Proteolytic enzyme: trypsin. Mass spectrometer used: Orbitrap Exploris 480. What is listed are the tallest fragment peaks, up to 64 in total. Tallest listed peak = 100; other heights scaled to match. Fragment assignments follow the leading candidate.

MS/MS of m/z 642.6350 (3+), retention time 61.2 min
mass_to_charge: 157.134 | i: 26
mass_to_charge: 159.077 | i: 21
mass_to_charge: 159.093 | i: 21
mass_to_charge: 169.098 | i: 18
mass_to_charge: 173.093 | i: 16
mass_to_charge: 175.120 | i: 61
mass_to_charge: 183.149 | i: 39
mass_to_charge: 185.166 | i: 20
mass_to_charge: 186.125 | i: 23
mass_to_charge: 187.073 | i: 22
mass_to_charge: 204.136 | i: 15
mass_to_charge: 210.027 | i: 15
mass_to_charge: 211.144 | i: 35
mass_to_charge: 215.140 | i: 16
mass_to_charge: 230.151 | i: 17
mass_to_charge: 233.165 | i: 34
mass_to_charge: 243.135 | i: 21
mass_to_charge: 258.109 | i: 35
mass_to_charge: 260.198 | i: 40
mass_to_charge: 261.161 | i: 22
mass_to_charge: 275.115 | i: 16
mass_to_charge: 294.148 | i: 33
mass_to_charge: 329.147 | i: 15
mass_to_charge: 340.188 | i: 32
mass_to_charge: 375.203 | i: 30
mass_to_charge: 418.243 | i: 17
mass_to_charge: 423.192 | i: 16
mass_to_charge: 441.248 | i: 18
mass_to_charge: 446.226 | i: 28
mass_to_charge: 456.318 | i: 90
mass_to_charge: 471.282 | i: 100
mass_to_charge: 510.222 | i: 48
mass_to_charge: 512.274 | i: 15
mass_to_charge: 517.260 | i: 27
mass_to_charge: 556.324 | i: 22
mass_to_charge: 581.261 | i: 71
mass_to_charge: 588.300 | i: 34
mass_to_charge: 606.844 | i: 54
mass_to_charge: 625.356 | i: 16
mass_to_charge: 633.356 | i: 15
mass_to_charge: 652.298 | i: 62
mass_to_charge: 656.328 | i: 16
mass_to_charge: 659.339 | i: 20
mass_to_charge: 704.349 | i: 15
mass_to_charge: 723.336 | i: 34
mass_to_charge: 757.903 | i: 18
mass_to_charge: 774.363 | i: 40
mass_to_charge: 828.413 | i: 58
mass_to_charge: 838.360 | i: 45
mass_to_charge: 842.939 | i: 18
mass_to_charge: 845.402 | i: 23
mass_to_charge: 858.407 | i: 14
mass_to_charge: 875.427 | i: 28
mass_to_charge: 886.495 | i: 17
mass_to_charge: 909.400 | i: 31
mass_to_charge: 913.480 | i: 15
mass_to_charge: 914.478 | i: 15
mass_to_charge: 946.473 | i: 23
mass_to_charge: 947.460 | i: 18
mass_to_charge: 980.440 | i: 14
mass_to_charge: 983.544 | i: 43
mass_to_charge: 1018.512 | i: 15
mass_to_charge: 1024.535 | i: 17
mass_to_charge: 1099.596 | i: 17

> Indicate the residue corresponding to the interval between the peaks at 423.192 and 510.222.
The step is 87.030; serine (S) has residue mass 87.032 and matches it.

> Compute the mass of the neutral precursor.
Neutral mass = 3 × (m/z − 1.00728) = 1924.883 Da.

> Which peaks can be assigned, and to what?
294.148  y2
423.192  y3
510.222  y4
581.261  y5
652.298  y6
723.336  y7
838.360  y8
909.400  y9
980.440  y10
261.161  b2
375.203  b3
875.427  b8
946.473  b9
230.151  y2-CH4SO
446.226  y4-CH4SO
517.260  y5-CH4SO
588.300  y6-CH4SO
659.339  y7-CH4SO
774.363  y8-CH4SO
845.402  y9-CH4SO
858.407  b8-NH3
233.165  a2
258.109  int AAD
329.147  int AAAD
441.248  int LNVN

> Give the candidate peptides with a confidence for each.
FLNVNGTEAAADAAASEM(+15.99)K
Assignment confidence: 0.99
Runners-up: none

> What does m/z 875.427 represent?
m/z 875.427: b8, the first 8 residues (FLNVNGTE), charge 1+.